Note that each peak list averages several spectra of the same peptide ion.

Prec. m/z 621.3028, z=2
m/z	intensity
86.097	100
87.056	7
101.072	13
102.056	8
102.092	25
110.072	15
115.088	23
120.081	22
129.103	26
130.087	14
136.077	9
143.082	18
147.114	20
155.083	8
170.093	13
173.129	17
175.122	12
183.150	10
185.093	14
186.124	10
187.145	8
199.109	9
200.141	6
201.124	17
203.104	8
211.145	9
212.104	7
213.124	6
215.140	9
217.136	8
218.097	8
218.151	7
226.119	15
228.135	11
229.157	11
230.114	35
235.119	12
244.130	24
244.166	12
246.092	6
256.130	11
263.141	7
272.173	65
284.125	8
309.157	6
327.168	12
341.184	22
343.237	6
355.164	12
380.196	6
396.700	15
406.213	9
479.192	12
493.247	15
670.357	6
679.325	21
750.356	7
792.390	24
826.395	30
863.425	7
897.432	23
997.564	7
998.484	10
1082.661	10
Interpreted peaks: 147.114 [y_1 +K], 218.151 [y_2 +A], 406.213 [y_4 +GM], 493.247 [y_5 +S], 679.325 [y_6 +W], 826.395 [y_7 +F], 897.432 [y_8 +A], 998.484 [y_9 +T], 143.082 [b_2 +AA], 244.130 [b_3 +T], 129.103 [y_1-H2O], 130.087 [y_1-NH3], 200.141 [y_2-H2O], 201.124 [y_2-NH3], 226.119 [b_3-H2O], 327.168 [b_4-H2O], 115.088 [a_2], 120.081 [immonium F]
Suggested sequence: AATTAFWSGMAK - confident, 99%
Share of listed intensity explained: 32%
Protein match: Elongation factor G (fusA, P0A6M8)
Organism: Escherichia coli
Order taken from the database: G9-M10

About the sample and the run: This one is from Escherichia coli. Frag. method: HCD.